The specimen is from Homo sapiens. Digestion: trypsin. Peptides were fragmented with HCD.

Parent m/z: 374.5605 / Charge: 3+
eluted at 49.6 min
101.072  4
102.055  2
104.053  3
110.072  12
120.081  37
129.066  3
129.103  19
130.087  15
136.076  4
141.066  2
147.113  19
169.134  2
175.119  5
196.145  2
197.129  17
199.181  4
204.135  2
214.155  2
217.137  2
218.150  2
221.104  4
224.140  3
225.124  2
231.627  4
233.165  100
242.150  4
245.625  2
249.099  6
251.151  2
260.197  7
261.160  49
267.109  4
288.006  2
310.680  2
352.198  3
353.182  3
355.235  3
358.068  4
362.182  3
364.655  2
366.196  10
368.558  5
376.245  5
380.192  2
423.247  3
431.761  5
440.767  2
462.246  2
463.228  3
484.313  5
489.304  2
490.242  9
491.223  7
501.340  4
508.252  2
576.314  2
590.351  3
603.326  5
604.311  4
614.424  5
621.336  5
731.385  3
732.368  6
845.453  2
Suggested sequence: QLEHLQLLK, near certain, 99%
Calculated monoisotopic mass: 1120.6604 Da | Share of listed intensity explained: 39% | Cleavages seen: 6 of 8 | Organism: Homo sapiens | Measured neutral mass: 1120.660 Da | Order taken from the database: Q1-L2, Q6-L7
Explained peaks: 101.072 [a1] | 102.055 [imm(E)] | 110.072 [imm(H)] | 129.103 [y1-H2O] | 130.087 [y1-NH3] | 147.113 [y1] | 214.155 [a2] | 224.140 [b2-H2O] | 225.124 [b2-NH3] | 242.150 [b2] | 245.625 [b4-H2O^2] | 260.197 [y2] | 353.182 [b3-H2O] | 355.235 [internal LQL] | 362.182 [internal LEH-H2O] | 366.196 [b6-H2O^2] | 368.558 [precursor-H2O^3] | 376.245 [y6^2] | 380.192 [internal LEH] | 431.761 [y7-H2O^2] | 440.767 [y7^2] | 484.313 [y4-NH3] | 490.242 [b4-H2O] | 491.223 [b4-NH3] | 501.340 [y4] | 508.252 [b4] | 603.326 [b5-H2O] | 604.311 [b5-NH3] | 614.424 [y5] | 621.336 [b5] | 731.385 [b6-H2O] | 732.368 [b6-NH3] | 845.453 [b7-NH3]